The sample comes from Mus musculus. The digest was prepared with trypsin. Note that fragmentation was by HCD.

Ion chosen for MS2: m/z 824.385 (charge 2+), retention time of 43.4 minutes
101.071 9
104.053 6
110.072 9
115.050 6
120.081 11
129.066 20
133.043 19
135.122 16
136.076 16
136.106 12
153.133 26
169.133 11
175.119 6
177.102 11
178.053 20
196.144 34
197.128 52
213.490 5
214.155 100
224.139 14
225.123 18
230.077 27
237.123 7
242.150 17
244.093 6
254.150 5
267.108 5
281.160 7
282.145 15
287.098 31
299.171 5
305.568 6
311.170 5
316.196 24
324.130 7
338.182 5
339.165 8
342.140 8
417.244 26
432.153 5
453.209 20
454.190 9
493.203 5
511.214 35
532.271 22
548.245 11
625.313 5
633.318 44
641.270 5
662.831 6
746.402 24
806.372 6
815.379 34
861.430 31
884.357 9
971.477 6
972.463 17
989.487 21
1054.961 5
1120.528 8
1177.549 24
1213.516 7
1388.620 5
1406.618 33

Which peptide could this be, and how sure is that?
QIGGDGMQDITDTYK(+6) - 99%

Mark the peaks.
y1 = 153.133; y2 = 316.196; y3 = 417.244; y4 = 532.271; y5 = 633.318; y6 = 746.402; y7 = 861.430; y8 = 989.487; y9 = 1120.528; y10 = 1177.549; y13 = 1406.618; b2 = 242.150; b3 = 299.171; y1-18 = 135.122; y1-17 = 136.106; y8-18 = 971.477; y8-17 = 972.463; y13-18 = 1388.620; b2-18 = 224.139; b2-17 = 225.123; b3-18 = 281.160; b3-17 = 282.145; b4-18 = 338.182; b4-17 = 339.165; b5-18 = 453.209; b5-17 = 454.190; b6-17 = 511.214; b7-18 = 641.270; b9-18 = 884.357; b12-18 = 1213.516; a1 = 101.071; a2 = 214.155; precursor-18^2 = 815.379; int GG = 115.050; int GGD = 230.077; int QD = 244.093; int GGDG = 287.098; int DGMQ = 432.153; imm M = 104.053; imm Y = 136.076

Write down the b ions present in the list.
b2 and b3.

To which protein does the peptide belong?
Coagulation factor XIII A chain (F13a1, Q8BH61), residues 469 to 483.

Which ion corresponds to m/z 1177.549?
For m/z 1177.549, the assignment is y10: the last 10 residues (GMQDITDTYK), charge 1+.